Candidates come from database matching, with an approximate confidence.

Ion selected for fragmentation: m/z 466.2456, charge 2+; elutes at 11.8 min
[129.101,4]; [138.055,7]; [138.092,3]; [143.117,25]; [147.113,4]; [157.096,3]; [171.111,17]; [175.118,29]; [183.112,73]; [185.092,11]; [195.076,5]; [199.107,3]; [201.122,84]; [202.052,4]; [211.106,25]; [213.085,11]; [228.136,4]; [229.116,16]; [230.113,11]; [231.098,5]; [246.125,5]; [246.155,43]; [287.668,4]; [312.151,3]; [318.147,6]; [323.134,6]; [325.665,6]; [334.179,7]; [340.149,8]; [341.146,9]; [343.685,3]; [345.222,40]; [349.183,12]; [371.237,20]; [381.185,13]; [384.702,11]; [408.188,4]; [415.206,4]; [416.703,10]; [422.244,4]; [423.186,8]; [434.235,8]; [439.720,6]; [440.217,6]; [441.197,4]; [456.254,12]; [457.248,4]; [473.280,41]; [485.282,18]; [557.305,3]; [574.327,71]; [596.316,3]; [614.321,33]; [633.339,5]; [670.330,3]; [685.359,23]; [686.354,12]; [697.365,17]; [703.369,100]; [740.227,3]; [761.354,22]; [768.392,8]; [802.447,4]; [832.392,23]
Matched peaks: 143.117 int(VA-CO); 171.111 int(VA); 175.118 y1; 201.122 a2; 211.106 b2-H2O; 213.085 int(ET-H2O); 229.116 b2; 230.113 int(TQ); 231.098 int(ET); 246.155 y2; 287.668 y5(2+); 340.149 b3-H2O; 345.222 y3; 441.197 b4-H2O; 456.254 y4-NH3; 473.280 y4; 557.305 y5-NH3; 574.327 y5; 685.359 y6-H2O; 703.369 y6
First choice: EVETQVAR
Estimated probability: 0.99
Mods: none | Calculated monoisotopic mass: 930.4771 Da | Error: -0.4 ppm | Source protein: long-chain-fatty-acid--CoA ligase (acs-4, Q20121) | Species: Caenorhabditis elegans

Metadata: The sample originates from Caenorhabditis elegans. Recorded for this sample: material: embryos; treatment: heat stress (26 °C); extract: GFP-Trap immunoprecipitation. The enzyme used for digestion was trypsin. Peptides were fragmented with HCD and the spectra were recorded on Orbitrap Exploris 480.